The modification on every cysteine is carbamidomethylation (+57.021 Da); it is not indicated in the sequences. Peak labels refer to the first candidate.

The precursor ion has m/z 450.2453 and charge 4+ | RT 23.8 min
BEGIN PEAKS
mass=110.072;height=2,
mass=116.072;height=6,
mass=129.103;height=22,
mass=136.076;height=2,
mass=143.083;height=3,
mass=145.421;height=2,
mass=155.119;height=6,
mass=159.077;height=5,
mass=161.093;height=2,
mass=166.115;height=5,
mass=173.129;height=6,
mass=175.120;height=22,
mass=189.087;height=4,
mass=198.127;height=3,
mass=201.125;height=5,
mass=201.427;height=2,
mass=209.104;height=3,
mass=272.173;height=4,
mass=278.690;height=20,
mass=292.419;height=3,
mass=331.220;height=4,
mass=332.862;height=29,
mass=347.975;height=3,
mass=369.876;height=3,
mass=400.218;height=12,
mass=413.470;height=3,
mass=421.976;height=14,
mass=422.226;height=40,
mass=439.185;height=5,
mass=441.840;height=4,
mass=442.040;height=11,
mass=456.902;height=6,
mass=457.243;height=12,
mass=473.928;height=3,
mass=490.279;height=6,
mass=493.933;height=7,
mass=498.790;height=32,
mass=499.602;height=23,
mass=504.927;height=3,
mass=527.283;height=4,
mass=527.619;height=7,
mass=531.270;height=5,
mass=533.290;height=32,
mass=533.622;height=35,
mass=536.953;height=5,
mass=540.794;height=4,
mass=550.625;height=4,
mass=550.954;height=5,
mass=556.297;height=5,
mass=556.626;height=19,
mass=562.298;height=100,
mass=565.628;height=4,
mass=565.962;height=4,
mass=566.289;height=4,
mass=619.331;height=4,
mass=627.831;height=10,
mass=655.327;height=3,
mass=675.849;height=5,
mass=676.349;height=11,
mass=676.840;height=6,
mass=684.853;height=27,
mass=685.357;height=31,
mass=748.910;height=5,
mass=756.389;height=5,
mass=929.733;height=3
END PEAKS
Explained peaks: int ST-CO 161.093, y2++ 166.115, a2 173.129, y1 175.120, int ST 189.087, b2 201.125, y2 331.220, y8+++ 332.862, y13++++ 400.218, y14++++ 421.976, y11+++ 456.902, y8-NH3++ 490.279, y8++ 498.790, y12+++ 499.602, b5-NH3 527.283, y13+++ 533.290, y13+++ 13C 533.622, y14+++ 562.298, y10++ 627.831, y11-H2O++ 675.849, y11-NH3++ 676.349, y11++ 684.853, y11++ 13C 685.357, y12++ 748.910
Candidates:
* ISTKNEEPVRSPERR - very strong, 99%
Modified residues: none
Mass error: +1.5 ppm
Share of listed intensity explained: 62%
From protein: SWI/SNF complex subunit SMARCC1 (SMARCC1, Q92922)
Position in protein: 300-314
Precursor neutral mass: 1796.952 Da
Order not fixed by the main ion series: P8-E13

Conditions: Source species: Homo sapiens. The digest was prepared with trypsin. Fragment ions were generated by HCD.